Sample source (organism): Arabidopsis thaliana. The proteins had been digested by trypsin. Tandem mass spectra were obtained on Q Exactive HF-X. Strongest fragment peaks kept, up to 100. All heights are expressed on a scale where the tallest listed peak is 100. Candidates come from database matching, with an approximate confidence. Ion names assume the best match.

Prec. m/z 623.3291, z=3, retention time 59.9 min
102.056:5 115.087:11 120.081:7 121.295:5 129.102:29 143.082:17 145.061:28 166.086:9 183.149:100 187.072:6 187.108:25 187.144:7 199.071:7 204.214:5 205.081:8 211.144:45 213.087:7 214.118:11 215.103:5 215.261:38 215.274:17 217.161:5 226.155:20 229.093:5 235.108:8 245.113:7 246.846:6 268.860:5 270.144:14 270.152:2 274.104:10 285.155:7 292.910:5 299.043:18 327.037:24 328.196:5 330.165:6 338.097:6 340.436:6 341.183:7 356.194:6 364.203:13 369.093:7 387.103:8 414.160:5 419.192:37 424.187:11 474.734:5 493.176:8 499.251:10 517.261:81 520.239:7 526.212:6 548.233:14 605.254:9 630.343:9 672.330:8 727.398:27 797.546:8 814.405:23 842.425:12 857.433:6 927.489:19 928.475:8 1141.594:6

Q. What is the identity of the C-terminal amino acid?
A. Threonine (T)

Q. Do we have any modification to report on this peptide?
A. Yes, deamidation on N18.

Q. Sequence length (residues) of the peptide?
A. A total of 20 residues.

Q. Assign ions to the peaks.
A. 517.261 -> y5; 727.398 -> y7; 814.405 -> b10; 927.489 -> b11; 143.082 -> b2; 364.203 -> y7^2; 842.425 -> y8; 115.087 -> a2; 214.118 -> b3; 499.251 -> y5-18; 274.104 -> y3-18; 630.343 -> y6; 285.155 -> b4; 341.183 -> internal-PKN(deam); 1141.594 -> b13; 356.194 -> b5; 102.056 -> y1-18; 328.196 -> a5

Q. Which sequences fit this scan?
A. AAAAAKAGSDLVDPLPKN(deam)GT (95%)

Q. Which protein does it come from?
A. Asparagine synthetase [glutamine-hydrolyzing] 2 (ASN2, Q9LV77), residues 559 to 578; number of other genes with the same peptide: 1.

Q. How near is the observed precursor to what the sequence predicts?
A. Calculation gives m/z 623.3302, hence an error of -1.7 ppm.